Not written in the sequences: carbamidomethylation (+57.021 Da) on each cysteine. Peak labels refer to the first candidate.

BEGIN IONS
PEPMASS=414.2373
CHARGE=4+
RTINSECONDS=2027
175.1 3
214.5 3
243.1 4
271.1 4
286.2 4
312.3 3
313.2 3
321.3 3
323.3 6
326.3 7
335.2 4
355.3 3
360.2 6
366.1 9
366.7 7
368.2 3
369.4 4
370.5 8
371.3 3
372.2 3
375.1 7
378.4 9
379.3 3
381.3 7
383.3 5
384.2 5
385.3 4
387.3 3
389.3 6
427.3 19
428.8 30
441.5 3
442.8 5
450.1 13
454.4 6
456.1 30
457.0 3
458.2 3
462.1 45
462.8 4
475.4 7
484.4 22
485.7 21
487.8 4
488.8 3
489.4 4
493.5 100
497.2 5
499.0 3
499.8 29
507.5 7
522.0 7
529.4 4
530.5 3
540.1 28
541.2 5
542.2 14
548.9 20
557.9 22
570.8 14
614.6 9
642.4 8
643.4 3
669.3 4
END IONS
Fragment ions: y6^2 = 378.4 | y7^2 +T = 428.8 | y8^2 +E = 493.5 | y9^2 +E = 557.9 | y10^2 +I = 614.6 | y11^3 +R = 462.1 | y12^3 +L = 499.8 | b2 +(fo)-EL = 271.1 | b3 +R = 427.3 | b5 +IE = 669.3 | b7^2 +ET = 450.1 | y8-18^2 = 484.4 | y9-18^2 = 548.9 | y11-18^3 = 456.1
Top hit: (fo)-ELRIEETNRPLKK - 0.85
Mods: formylation on the N-terminus
Elemental formula: C71H124N22O23
Calculated mass: 1652.9210 Da
Matched intensity: 55%
Bond coverage: 7 of 12
Measured neutral mass: 1652.920 Da
Order not shown by the fragments: N8-K13

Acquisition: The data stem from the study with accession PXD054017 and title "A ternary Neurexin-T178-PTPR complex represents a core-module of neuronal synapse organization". Species listed for the study: Mus musculus and Rattus norvegicus. Experimental condition: material: brain membrane fraction; treatment: affinity purification with anti-RTN4R; method: Orbitrap Elite, CID top10. Digestion: trypsin. Fragments were measured at unit resolution, so match them within 0.5 m/z.